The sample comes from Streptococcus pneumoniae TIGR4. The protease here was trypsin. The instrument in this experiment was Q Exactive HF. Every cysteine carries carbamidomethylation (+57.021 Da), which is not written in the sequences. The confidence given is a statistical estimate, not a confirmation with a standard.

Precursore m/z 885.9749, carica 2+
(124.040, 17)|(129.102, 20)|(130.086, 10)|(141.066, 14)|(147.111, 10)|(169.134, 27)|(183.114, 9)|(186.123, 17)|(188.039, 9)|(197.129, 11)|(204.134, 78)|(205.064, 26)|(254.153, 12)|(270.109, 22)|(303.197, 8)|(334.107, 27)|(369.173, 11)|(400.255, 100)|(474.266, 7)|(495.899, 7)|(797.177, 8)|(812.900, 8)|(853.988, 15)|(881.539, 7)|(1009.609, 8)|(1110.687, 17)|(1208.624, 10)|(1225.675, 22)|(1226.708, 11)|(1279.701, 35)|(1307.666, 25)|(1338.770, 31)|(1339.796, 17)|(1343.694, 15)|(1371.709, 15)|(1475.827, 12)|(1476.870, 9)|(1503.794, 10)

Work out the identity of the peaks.
129.10 y1-H2O+, 130.09 y1-NH3+, 141.07 b2-CH4SO+, 147.11 y1+, 169.13 int(VP-CO), 186.12 y2-H2O+, 197.13 int(VP), 204.13 y2+, 205.06 b2+, 270.11 b3-CH4SO+, 303.20 y3+, 334.11 b3+, 369.17 b4-CH4SO+, 400.26 y4+, 1009.61 y10+, 1208.62 b12-CH4SO+, 1225.68 y12+, 1338.77 y13+, 1343.69 a13+, 1371.71 b13+

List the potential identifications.
GM[+15.9949]EVLDTGRPISVPVGK (prob. 0.99)

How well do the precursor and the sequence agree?
The m/z should be 885.9746 in theory, so the error is +0.4 ppm.

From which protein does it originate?
ATP synthase subunit beta (atpD, Q97PT6), residues 70 to 86.